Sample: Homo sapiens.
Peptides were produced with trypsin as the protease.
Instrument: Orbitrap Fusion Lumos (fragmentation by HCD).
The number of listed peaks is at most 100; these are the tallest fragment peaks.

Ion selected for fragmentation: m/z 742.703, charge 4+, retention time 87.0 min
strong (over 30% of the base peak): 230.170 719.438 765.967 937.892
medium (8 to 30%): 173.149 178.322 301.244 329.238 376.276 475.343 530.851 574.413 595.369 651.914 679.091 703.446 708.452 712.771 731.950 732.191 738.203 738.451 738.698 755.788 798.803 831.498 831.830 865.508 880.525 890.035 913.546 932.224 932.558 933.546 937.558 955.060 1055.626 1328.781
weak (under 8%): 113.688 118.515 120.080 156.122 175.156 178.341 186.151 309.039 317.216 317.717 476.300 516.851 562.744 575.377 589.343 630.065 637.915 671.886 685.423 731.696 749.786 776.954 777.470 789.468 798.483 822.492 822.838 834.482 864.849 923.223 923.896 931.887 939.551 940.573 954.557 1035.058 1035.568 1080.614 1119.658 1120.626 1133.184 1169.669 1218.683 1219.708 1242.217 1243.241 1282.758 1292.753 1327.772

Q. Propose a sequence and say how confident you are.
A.
#1 [TMT6plex]-VFVQK[TMT6plex]EILDK[TMT6plex]FTEEVVK[TMT6plex] | secure

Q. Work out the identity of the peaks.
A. imm F 120.080; tag ion 230.170; a1 301.244; b1 329.238; y1 376.276; y2 475.343; b2 476.300; b5(2+) 530.851; y3 574.413; b3 575.377; b6(2+) 595.369; b10(3+) 630.065; b7(2+) 651.914; b11(3+) 679.091; b4-H2O 685.423; b4 703.446; b8(2+) 708.452; b12(3+) 712.771; y8(2+) 719.438; p-H2O(4+) 738.203; p-NH3(4+) 738.451; p-NH3(4+)+i 738.698; b13(3+) 755.788; b9(2+) 765.967; y9(2+) 776.954; y14(3+) 798.483; b14(3+) 798.803; y15(3+) 831.498; b15(3+) 831.830; b16(3+) 864.849; y16(3+) 880.525; y11(2+) 890.035; y6 933.546; y12(2+) 954.557; y12(2+)+i 955.060; y7 1080.614; b13(2+) 1133.184

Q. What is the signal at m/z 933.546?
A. m/z 933.546 is assigned as y6, that is, the last 6 residues (TEEVVK), charge 1+.